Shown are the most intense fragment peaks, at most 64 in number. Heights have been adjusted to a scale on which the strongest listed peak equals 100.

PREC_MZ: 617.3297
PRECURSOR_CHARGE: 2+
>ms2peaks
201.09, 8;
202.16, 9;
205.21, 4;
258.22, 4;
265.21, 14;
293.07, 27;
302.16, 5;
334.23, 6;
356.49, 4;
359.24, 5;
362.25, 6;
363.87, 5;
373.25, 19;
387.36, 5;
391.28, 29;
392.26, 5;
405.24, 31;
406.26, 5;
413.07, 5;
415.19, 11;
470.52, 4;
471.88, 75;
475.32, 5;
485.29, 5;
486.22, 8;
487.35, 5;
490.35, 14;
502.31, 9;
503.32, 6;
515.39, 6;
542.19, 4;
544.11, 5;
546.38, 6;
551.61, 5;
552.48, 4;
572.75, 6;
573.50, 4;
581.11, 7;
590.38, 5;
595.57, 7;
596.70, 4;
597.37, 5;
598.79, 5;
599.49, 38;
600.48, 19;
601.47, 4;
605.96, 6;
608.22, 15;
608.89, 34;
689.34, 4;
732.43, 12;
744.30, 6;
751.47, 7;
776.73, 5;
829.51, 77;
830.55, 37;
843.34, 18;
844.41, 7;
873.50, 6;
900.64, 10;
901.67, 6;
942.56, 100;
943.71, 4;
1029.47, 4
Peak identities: 829.51: y7; 830.55: y7 isotope; 405.24: b4; 391.28: y3; 373.25: y3-H2O; 843.34: b8; 608.22: prec-H2O^2+; 490.35: y4; 732.43: y6; 415.19: y7^2+; 900.64: y8; 502.31: b5; 844.41: b8 isotope; 515.39: y9^2+; 334.23: b3; 744.30: b7; 901.67: y8 isotope; 392.26: y3 isotope; 597.37: b6-H2O; 406.26: b4 isotope; 205.21: b2
Best candidate: FGEAPIEVPFK - 99%
Modified residues: none
Monoisotopic mass: 1232.6441 Da
Explained intensity: 40%
Observed mass: 1232.645 Da
Residues the ladder does not order: F1-G2, I6-E7, P9-K11

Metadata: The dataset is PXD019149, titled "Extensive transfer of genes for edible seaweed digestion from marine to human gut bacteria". Sample species: Bacteroides thetaiotaomicron. Recorded for this sample: strain: 3731. The digesting enzyme was trypsin. Measurements were performed with LTQ Orbitrap Classic as the instrument. MS2 resolution: low (0.5 m/z tolerance).